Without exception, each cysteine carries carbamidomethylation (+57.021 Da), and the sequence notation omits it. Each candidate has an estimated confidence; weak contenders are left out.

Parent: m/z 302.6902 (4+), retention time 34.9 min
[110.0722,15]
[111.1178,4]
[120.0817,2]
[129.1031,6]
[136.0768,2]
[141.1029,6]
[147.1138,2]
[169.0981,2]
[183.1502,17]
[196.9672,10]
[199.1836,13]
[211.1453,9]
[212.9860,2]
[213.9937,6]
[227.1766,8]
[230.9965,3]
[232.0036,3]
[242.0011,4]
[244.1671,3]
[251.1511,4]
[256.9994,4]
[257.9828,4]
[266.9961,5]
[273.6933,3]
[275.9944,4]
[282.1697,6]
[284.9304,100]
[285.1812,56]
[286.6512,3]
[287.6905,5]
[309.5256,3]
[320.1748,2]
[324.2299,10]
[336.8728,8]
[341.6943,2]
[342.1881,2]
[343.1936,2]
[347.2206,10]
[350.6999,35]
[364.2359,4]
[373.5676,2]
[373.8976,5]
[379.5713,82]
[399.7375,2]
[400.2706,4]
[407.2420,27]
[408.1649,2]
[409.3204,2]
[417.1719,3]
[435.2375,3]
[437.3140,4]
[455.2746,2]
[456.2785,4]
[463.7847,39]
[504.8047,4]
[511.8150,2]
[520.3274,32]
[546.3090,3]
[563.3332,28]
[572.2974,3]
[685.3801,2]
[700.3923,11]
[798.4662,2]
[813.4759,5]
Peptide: APLLLHYRPK
Confidence: 0.99
Alternative assignments: none found
Modified residues: none | Calculated monoisotopic mass: 1206.7237 Da | Intensity explained: 84% | Organism: Homo sapiens | Measured neutral mass: 1206.732 Da | Residues whose order the peaks leave open: none
Interpreted peaks: immonium H 110.0722; y1-H2O 129.1031; immonium Y 136.0768; a2 141.1029; y1 147.1138; b2 169.0981; internal PL-CO 183.1502; internal LL-CO 199.1836; internal PL 211.1453; internal LL 227.1766; y2 244.1671; internal LH 251.1511; y4^2+ 282.1697; y9^4+ 284.9304; y9^4+ iso1 285.1812; y7^3+ 309.5256; internal YR 320.1748; internal PLL 324.2299; y5-NH3^2+ 342.1881; y8^3+ 347.2206; y5^2+ 350.6999; internal LLH 364.2359; y9^3+ 379.5713; y3 400.2706; y6^2+ 407.2420; internal PLLL 437.3140; y7-NH3^2+ 455.2746; y7^2+ 463.7847; y8-NH3^2+ 511.8150; y8^2+ 520.3274; y4-NH3 546.3090; y4 563.3332; y5 700.3923; y6 813.4759

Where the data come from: Sampled organism(s): Homo sapiens. Digestion protease: trypsin. Fragmented using HCD.